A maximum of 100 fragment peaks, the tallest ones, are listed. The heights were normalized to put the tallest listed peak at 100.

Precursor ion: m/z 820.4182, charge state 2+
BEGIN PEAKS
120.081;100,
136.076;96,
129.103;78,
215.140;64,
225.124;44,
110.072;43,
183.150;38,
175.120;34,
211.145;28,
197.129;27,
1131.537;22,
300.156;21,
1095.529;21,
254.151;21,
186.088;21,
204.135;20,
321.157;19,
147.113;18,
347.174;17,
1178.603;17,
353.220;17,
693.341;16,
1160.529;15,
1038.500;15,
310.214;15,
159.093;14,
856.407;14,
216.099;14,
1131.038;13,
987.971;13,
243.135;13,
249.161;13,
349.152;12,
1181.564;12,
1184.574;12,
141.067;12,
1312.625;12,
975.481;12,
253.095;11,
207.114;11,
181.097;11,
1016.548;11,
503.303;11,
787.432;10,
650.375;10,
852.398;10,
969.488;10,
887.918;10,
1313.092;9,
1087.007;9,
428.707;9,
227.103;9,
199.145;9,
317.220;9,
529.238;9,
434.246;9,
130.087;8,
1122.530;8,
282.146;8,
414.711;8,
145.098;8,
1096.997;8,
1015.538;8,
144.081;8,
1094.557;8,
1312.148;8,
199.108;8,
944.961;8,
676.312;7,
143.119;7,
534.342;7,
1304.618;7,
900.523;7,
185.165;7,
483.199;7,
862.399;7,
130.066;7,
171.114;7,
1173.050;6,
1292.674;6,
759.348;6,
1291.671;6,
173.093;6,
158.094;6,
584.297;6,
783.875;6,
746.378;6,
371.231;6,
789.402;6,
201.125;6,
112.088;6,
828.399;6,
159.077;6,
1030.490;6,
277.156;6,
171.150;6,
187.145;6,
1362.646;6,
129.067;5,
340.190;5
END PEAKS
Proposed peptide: GGAYLYDIHFWLGK (0.95)
Elemental formula: C81H110N18O19 | Mass error: +1.5 ppm | Matched intensity: 36% | Cleavages seen: 11 of 13 | Measured neutral mass: 1638.822 Da
Identified fragments:
- 110.07: imm H
- 120.08: imm F
- 129.10: y1-H2O
- 130.09: y1-NH3
- 136.08: imm Y
- 147.11: y1
- 158.09: a3
- 159.09: imm W
- 186.09: b3
- 204.14: y2
- 317.22: y3
- 321.16: a4
- 349.15: b4
- 503.30: y4
- 584.30: int(IHFW)
- 650.38: y5
- 787.43: y6
- 900.52: y7
- 1015.54: y8
- 1178.60: y9
- 1291.67: y10
- 1292.67: y10 13C

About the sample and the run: The sample was digested using trypsin. Fragment ions were generated by HCD.